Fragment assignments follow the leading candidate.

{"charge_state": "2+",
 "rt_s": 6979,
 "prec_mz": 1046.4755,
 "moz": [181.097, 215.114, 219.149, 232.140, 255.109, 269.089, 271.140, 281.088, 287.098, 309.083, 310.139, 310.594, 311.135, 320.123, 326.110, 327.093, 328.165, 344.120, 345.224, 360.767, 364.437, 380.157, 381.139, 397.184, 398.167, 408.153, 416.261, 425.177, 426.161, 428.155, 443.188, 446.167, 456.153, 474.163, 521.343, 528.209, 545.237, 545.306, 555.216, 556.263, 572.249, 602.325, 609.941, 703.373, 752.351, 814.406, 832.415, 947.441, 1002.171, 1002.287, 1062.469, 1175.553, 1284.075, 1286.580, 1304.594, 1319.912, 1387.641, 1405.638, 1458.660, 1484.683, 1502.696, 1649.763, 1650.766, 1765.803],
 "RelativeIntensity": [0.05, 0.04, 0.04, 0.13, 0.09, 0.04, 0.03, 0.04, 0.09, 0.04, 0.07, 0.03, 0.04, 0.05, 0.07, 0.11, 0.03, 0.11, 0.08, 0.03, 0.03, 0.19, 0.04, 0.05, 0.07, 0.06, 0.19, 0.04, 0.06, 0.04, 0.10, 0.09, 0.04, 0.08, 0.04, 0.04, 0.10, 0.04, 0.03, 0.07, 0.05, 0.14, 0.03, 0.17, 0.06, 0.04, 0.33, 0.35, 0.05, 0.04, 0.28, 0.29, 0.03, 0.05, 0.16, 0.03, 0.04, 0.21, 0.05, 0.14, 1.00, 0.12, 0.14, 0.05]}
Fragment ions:
- y2, 232.140
- y3, 345.224
- y4, 416.261
- y5, 545.306
- y6, 602.325
- y7, 703.373
- y8, 832.415
- y9, 947.441
- y10, 1062.469
- y11, 1175.553
- y12, 1304.594
- y13, 1405.638
- y14, 1502.696
- y15, 1649.763
- b3, 271.140
- b4, 328.165
- b5, 443.188
- y2-NH3, 215.114
- y8-H2O, 814.406
- y12-H2O, 1286.580
- y13-H2O, 1387.641
- y14-H2O, 1484.683
- b4-NH3, 311.135
- b5-H2O, 425.177
- b5-NH3, 426.161
- b6-H2O, 572.249
- internal NGD, 287.098
- internal GDF, 320.123
- internal GNGD, 344.120
- internal PTELD, 556.263
- y15 iso1, 1650.766
Suggested sequence: VGNGDFPTELDDETGEALGR
Estimated confidence: 0.99
Modifications: none | Theoretical neutral mass: 2090.9393 Da | Precursor error: -1.3 ppm | Backbone bonds with an ion: 16 of 19 | Taxon: Chlorobaculum tepidum | Order not fixed by the main ion series: V1-N3, G19-R20

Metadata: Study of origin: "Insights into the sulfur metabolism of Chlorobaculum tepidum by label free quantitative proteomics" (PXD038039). The origin of the sample is Chlorobaculum tepidum TLS. Sample conditions: material: whole cell lysate; time: 20 hours post incubation. Protein digestion was performed with trypsin. Tandem mass spectra were obtained by HCD.